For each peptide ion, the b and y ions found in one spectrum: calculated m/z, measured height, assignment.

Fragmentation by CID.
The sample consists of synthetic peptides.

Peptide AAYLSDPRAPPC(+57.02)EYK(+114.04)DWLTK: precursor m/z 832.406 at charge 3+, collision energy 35
[306.145:0.07] b3
[419.229:0.04] b4
[506.261:0.02] b5
[534.280:0.02] y7 2+
[547.324:0.06] y4
[570.296:0.01] b11 2+
[621.288:0.08] b6
[650.311:0.02] b12 2+
[662.351:0.04] y5
[714.832:0.03] b13 2+
[718.341:0.03] b7
[727.343:0.02] y10 2+
[775.869:0.14] y11 2+
[796.364:0.05] b14 2+
[811.388:0.06] y12 2+
[874.442:0.04] b8
[889.438:0.03] y13 2+
[904.489:0.04] y6
[917.433:0.02] b15 2+
[937.965:1.00] y14 2+
[945.479:0.06] b9
[974.947:0.05] b16 2+
[995.478:0.12] y15 2+
[1038.994:0.41] y16 2+
[1042.532:0.02] b10
[1067.552:0.08] y7
[1067.986:0.04] b17 2+
[1095.536:0.25] y17 2+
[1124.528:0.03] b18 2+
[1139.584:0.03] b11
[1175.052:0.03] b19 2+
[1177.068:0.13] y18 2+
[1196.595:0.01] y8

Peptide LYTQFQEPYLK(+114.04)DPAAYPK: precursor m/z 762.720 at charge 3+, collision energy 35
[244.166:0.09] y2
[277.155:0.12] b2
[323.682:0.01] y6 2+
[378.202:0.07] b3
[407.229:0.11] y3
[478.266:0.03] y4
[502.264:0.24] y8 2+
[506.261:0.04] b4
[549.303:0.02] y5
[558.806:0.28] y9 2+
[640.338:0.04] y10 2+
[646.356:0.71] y6
[653.329:0.08] b5
[688.864:0.41] y11 2+
[753.385:0.03] y12 2+
[781.388:0.06] b6
[817.415:0.09] y13 2+
[820.901:0.11] b12 2+
[890.949:1.00] y14 2+
[910.430:0.12] b7
[940.465:0.02] b15 2+
[954.978:0.08] y15 2+
[1003.521:0.14] y8
[1021.997:0.05] b16 2+
[1070.523:0.01] b17 2+
[1087.034:0.17] y17 2+
[1116.605:0.03] y9
[1170.547:0.04] b9
[1283.631:0.04] b10
[1376.721:0.05] y11

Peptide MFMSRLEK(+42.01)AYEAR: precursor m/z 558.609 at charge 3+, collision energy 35
[175.119:0.01] y1
[246.156:0.01] y2
[279.116:0.11] b2
[375.199:0.08] y3
[383.691:0.01] b6 2+
[390.206:0.05] y6 2+
[410.157:0.02] b3
[448.212:0.03] b7 2+
[454.727:0.01] y7 2+
[497.189:0.01] b4
[511.269:0.02] y8 2+
[533.265:0.21] b8 2+
[538.262:0.20] y4
[568.783:0.08] b9 2+
[589.320:0.04] y9 2+
[609.299:0.13] y5
[632.836:0.18] y10 2+
[650.315:0.05] b10 2+
[653.290:0.02] b5
[698.356:1.00] y11 2+
[714.836:0.02] b11 2+
[750.355:0.03] b12 2+
[766.374:0.01] b6
[771.890:0.40] y12 2+
[779.405:0.04] y6
[895.416:0.02] b7
[1136.559:0.01] b9